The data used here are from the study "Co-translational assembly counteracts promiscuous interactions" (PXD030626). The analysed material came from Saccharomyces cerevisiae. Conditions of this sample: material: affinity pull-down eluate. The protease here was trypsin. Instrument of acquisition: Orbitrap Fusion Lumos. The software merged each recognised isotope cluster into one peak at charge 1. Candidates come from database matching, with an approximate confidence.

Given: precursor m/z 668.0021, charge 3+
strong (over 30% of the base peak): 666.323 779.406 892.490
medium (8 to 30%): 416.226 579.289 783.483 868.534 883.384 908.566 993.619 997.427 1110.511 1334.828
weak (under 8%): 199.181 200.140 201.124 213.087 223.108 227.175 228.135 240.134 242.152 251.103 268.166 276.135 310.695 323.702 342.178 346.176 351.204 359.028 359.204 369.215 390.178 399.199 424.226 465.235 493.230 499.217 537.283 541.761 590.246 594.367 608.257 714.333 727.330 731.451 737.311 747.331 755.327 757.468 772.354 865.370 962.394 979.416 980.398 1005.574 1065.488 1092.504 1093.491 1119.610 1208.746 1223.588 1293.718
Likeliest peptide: YSLEDFQNIIISYGPSR (0.99)
PTMs: none; Formula: C91H136N22O29; Calculated monoisotopic mass: 2000.9844 Da; Error: +0.1 ppm; Backbone bonds with an ion: 12 of 16; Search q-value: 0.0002; Source protein: Nucleoporin NIC96 (NIC96, P34077); Protein positions: 457-473; Measured neutral mass: 2000.984 Da
Identified fragments: 199.181: internal-II-CO, 200.140: internal-NI-CO, 201.124: internal-SL, 223.108: a2, 227.175: internal-II, 228.135: internal-NI, 251.103: b2, 276.135: internal-FQ, 342.178: y3-NH3, 346.176: b3-H2O, 359.204: y3, 390.178: internal-FQN, 399.199: y4-NH3, 416.226: y4, 465.235: a4, 493.230: b4, 579.289: y5, 590.246: b5-H2O, 608.257: b5, 666.323: y6, 727.330: a6, 737.311: b6-H2O, 755.327: b6, 779.406: y7, 865.370: b7-H2O, 883.384: b7, 892.490: y8, 979.416: b8-H2O, 980.398: b8-NH3, 997.427: b8, 1005.574: y9, 1092.504: b9-H2O, 1093.491: b9-NH3, 1110.511: b9, 1119.610: y10, 1223.588: b10